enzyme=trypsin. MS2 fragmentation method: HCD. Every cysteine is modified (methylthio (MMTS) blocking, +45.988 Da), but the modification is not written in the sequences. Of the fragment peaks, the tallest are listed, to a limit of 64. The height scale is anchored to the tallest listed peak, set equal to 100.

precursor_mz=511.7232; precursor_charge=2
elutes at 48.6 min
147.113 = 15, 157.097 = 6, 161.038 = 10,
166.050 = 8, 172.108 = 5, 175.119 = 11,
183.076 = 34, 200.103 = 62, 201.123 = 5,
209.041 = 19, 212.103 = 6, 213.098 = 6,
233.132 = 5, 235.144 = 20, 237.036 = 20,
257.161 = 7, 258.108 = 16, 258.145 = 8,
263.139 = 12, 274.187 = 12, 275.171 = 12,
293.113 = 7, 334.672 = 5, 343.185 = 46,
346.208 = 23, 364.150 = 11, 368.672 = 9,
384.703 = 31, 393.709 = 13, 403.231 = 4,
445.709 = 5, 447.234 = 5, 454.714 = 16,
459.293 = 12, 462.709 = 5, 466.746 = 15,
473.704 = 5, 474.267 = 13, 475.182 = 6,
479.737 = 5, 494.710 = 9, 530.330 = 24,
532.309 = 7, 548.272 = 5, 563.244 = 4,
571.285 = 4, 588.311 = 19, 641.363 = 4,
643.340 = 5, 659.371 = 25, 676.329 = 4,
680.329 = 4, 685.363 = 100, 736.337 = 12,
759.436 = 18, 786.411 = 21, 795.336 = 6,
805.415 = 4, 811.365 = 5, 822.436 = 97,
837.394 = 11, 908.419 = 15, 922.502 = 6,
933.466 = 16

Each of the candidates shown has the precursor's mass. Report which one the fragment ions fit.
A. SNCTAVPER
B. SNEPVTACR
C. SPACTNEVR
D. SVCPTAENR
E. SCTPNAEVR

Option E.

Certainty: 99%
Fragment assignments: 175.119 -> y_1, 209.041 -> a_2, 237.036 -> b_2, 257.161 -> y_2-NH3, 274.187 -> y_2, 334.672 -> y_6-NH3++, 343.185 -> y_6++, 384.703 -> y_7-H2O++, 393.709 -> y_7++, 403.231 -> y_3, 474.267 -> y_4, 571.285 -> y_5-NH3, 588.311 -> y_5, 685.363 -> y_6, 786.411 -> y_7